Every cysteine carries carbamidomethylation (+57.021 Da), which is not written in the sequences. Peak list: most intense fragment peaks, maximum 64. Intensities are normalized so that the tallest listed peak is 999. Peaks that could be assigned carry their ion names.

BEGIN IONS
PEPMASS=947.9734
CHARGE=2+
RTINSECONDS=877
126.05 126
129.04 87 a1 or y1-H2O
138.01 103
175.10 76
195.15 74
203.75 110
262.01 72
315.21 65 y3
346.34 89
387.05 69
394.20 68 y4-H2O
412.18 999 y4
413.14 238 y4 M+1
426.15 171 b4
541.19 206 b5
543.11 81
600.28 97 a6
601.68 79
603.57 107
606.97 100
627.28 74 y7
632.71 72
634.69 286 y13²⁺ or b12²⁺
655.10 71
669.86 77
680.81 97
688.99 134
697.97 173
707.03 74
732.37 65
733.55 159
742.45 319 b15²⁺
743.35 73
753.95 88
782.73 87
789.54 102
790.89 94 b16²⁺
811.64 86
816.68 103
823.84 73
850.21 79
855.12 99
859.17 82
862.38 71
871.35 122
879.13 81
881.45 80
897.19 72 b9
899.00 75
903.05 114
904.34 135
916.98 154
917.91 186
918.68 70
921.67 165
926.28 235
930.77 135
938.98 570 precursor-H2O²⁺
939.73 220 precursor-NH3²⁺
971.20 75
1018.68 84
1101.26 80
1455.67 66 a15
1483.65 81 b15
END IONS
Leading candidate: RPGDDSLVGHYASGAPPAK (prob. 0.90)
Protein: Paired amphipathic helix protein Sin3a (Sin3A, A0A0B4K765) | Protein positions: 881-899 | Organism: Drosophila melanogaster

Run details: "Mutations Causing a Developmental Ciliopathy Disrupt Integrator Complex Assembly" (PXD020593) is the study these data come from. Species in the dataset: Drosophila melanogaster and Homo sapiens. The study identifies INTS13 germline variants in families with an oral-facial-digital ciliopathy and tests how they affect Integrator complex assembly. These runs are affinity pull-downs from nuclear extracts of S2 cells expressing tagged wild-type INTS13, the two patient-derived INTS13 variants, or INTS15, compared with control pull-downs, to identify co-purifying Integrator subunits. The sample: strain: S2. The proteins were cleaved with trypsin. Recorded on Orbitrap Fusion. Fragment m/z values are accurate only to about 0.5.